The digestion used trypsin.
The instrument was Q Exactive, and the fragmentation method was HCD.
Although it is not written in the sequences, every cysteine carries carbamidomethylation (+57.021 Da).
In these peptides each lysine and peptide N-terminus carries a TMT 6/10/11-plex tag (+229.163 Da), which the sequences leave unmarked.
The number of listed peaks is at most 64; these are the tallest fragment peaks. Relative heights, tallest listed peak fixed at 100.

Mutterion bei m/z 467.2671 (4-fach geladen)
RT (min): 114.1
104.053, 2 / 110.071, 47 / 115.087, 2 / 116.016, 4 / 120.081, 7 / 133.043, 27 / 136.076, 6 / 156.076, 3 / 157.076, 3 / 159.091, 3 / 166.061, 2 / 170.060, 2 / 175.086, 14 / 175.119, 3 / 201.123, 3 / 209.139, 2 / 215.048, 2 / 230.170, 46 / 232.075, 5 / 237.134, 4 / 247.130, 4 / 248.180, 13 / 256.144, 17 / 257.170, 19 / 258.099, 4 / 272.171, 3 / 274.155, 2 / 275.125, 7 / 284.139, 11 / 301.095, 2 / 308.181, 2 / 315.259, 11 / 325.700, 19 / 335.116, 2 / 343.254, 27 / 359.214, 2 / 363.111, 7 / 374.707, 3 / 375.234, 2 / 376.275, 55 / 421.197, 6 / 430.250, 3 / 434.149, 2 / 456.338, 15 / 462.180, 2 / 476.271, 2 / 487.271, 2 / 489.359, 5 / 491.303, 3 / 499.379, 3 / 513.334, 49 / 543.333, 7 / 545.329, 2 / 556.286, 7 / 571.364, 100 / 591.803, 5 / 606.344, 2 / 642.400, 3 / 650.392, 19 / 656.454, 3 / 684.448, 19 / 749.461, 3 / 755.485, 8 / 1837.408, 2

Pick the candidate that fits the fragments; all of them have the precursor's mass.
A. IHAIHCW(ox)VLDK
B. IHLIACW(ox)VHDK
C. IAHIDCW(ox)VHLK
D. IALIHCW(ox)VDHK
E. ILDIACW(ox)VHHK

E, namely ILDIACW(ox)VHHK. Totals of matched b and y ions: 3 for A, 3 for B, 3 for C, 4 for D and 15 for E.

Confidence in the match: 90%
Annotated peaks: {"y1": 376.275, "y2": 513.334, "y2++": 257.170, "y3": 650.392, "y3++": 325.700, "y4": 749.461, "y4++": 375.234, "y5++": 476.271, "y6++": 556.286, "y7++": 591.803, "b1": 343.254, "b2": 456.338, "b3": 571.364, "b4": 684.448, "b5": 755.485, "a1": 315.259, "a4": 656.454, "internal-VH-CO": 209.139, "internal-AC": 232.075, "internal-VH": 237.134, "internal-HH-CO": 247.130, "internal-HH": 275.125, "internal-CW(ox)-CO": 335.116, "internal-CW(ox)": 363.111, "internal-ACW(ox)": 434.149, "internal-CW(ox)V": 462.180, "immonium H": 110.071, "immonium C(cam)": 133.043, "immonium W": 159.091, "cleaved tag": 230.170}